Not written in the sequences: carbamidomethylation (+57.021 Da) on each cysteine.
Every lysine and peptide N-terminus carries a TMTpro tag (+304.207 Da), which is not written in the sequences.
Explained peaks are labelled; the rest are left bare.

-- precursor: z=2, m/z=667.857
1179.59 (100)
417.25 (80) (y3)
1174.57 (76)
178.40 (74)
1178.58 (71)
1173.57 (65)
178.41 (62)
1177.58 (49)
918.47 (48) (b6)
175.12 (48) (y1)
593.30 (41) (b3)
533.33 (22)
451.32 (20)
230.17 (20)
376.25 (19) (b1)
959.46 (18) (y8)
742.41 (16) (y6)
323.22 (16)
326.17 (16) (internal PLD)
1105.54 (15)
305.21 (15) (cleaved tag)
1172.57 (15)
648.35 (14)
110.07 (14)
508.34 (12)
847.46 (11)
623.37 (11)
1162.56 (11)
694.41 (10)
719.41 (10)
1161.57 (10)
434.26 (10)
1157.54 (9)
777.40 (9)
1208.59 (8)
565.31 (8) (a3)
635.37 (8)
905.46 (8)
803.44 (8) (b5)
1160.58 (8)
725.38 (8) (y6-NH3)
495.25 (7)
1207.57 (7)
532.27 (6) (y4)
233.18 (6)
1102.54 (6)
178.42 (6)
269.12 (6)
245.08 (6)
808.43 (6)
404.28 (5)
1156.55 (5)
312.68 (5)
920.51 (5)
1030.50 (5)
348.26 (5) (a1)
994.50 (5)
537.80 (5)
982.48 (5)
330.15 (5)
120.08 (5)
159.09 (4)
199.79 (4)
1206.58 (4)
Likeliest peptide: AGCPLDLER
Confidence: almost certain
Modifications: only the fixed ones
Elemental formula: C50[13C]7H96N14[15N]2O18S
Share of listed intensity explained: 28%
Bond coverage: 5 of 8

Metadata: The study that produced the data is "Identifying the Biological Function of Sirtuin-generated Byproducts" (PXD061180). The analysed material came from Homo sapiens. Conditions of this sample: strain: HCT116; material: cell lysate; extract: soluble fraction after 48-58 °C heat gradient; multiplexed treatments: water control, O-acetyl-ADP-ribose, ADP-ribose, nicotinamide, NAD, AMP (1 mM each). Peptides were produced with trypsin as the protease. Fragmentation by HCD; spectra measured on Orbitrap Fusion Lumos.